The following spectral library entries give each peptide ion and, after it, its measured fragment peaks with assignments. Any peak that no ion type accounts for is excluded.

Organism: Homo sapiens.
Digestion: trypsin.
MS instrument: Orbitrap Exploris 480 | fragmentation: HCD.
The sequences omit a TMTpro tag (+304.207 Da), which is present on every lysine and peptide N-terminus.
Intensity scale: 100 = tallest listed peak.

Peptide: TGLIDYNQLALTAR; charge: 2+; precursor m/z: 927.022
112.0871, 9 imm(R-NH3)
136.0758, 24 imm(Y)
158.0926, 10 y1-NH3
173.0924, 4 int. TA
175.1191, 42 y1
185.1287, 4 int. LA
229.1296, 4 y2-NH3
243.1086, 7 int. NQ
246.1558, 9 y2
278.1137, 5 int. YN
305.2144, 17 tag ion
330.1777, 5 y3-NH3
347.2034, 9 y3
378.2675, 6 a1
406.1722, 4 int. YNQ
406.2620, 13 b1
427.2301, 5 int. NQLA
460.2873, 8 y4
463.2842, 19 b2
521.1987, 5 int. DYNQ
531.3257, 14 y5
548.3725, 14 a3
576.3672, 32 b3
644.4100, 8 y6
689.4515, 18 b4
772.4663, 7 y7
804.4777, 35 b5
869.4843, 9 y8-NH3
886.5121, 8 y8
967.5433, 9 b6
1049.5734, 100 y9
1081.5879, 8 b7
1147.5779, 5 y10-NH3
1164.5989, 18 y10
1209.6420, 7 b8
1277.6873, 10 y11
1390.7720, 5 y12
1447.7905, 16 y13
Estimated confidence: 0.99

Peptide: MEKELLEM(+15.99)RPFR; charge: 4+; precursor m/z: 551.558
112.0871, 27 imm(R-NH3)
120.0810, 90 imm(F)
157.1085, 11 y1-H2O
158.0928, 15 y1-NH3
175.1192, 100 y1
305.2147, 77 tag ion
402.2145, 14 y3-NH3
419.2400, 48 y3
436.2558, 22 b1
499.3022, 15 b3(2+)
535.5612, 11 parent-CH4SO(4+)
535.8118, 14 parent-CH4SO(4+) 13C
536.0634, 14 parent-CH4SO(4+) 13C2
563.8255, 28 b4(2+)
565.2975, 9 b2
620.3661, 18 b5(2+)
658.3782, 9 y5-CH4SO
Estimated confidence: 0.99

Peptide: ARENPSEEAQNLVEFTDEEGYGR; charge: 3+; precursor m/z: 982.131
112.0872, 8 imm(R-NH3)
120.0810, 23 imm(F)
136.0760, 25 imm(Y)
158.0927, 16 y1-NH3
175.1191, 100 y1
215.1141, 10 y2-NH3
232.1406, 9 y2
305.2140, 27 tag ion
376.2519, 18 b1
452.2262, 26 y4
581.2684, 22 y5
609.3086, 17 b8(2+)
609.8081, 17 b8(2+) 13C
610.3102, 18 b8(2+) 13C2
708.8564, 13 b10(2+)
710.3118, 38 y6
757.3692, 8 b11-NH3(2+)
758.4144, 12 b4-NH3
765.8775, 12 b11(2+)
775.4420, 10 b4
825.3365, 10 y7
926.3879, 9 y8
1073.4551, 15 y9
1074.4581, 19 y9 13C
1202.4962, 11 y10
1217.6163, 8 b8
Estimated confidence: 0.99

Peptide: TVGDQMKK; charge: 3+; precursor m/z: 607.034
305.2146, 100 tag ion
378.2673, 18 a1
406.2622, 70 b1
451.3199, 89 y1
505.3309, 27 b2
562.3514, 13 b3
571.8648, 16 y4(2+)
677.3787, 80 b4
805.4376, 46 b5
936.4779, 23 b6
Estimated confidence: 0.99